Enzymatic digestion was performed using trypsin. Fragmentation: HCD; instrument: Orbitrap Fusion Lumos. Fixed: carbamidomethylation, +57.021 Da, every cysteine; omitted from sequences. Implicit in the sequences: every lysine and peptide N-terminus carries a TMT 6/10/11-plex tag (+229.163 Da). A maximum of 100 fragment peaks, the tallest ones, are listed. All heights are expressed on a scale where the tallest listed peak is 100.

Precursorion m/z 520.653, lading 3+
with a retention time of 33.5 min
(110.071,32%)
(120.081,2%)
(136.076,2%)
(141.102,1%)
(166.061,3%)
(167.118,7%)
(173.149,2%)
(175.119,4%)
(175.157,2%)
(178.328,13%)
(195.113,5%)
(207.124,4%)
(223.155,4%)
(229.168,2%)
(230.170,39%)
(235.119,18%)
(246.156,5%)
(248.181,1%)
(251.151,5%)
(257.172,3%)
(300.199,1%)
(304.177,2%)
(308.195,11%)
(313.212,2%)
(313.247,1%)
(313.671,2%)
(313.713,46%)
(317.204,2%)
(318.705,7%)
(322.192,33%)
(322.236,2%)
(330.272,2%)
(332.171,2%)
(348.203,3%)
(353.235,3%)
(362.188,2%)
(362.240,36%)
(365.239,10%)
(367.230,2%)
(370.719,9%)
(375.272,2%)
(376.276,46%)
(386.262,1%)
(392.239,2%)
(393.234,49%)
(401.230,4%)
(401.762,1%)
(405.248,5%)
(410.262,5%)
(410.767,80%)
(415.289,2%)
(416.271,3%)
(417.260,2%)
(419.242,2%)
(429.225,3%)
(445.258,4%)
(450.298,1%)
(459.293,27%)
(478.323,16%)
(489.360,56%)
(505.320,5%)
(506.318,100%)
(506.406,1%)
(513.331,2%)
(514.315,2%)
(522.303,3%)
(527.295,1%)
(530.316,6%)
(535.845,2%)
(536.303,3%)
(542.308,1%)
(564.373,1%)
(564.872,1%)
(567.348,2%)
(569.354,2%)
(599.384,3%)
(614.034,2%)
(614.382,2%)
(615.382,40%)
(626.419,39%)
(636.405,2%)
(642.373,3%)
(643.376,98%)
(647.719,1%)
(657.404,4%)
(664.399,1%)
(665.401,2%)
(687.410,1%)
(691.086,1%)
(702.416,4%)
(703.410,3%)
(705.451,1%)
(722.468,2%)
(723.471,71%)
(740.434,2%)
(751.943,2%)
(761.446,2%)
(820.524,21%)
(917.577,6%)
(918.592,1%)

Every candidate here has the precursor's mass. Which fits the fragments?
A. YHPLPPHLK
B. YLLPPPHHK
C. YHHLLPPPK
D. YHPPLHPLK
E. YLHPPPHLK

Answer: E
Matches among the b and y ions: 13 for A, 5 for B, 2 for C, 7 for D and 18 for E.

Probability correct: 99%
Ion assignments: {"imm H": 110.071, "imm Y": 136.076, "PP-CO internal": 167.118, "PP internal": 195.113, "HP-CO internal": 207.124, "LH-CO internal": 223.155, "whole tag": 230.170, "HP internal": 235.119, "LH internal": 251.151, "y3²⁺": 313.713, "b3²⁺": 322.192, "HPP internal": 332.171, "LHP internal": 348.203, "y4²⁺": 362.240, "a1": 365.239, "b4²⁺": 370.719, "y1": 376.276, "b1": 393.234, "y5²⁺": 410.767, "b5²⁺": 419.242, "HPPP internal": 429.225, "LHPP internal": 445.258, "y6²⁺": 459.293, "a2": 478.323, "y2": 489.360, "b2": 506.318, "b7-H2O²⁺": 527.295, "b7²⁺": 536.303, "PPPHL internal": 542.308, "a3": 615.382, "y3": 626.419, "b3": 643.376, "y4": 723.471, "b4": 740.434, "y5": 820.524, "y6": 917.577}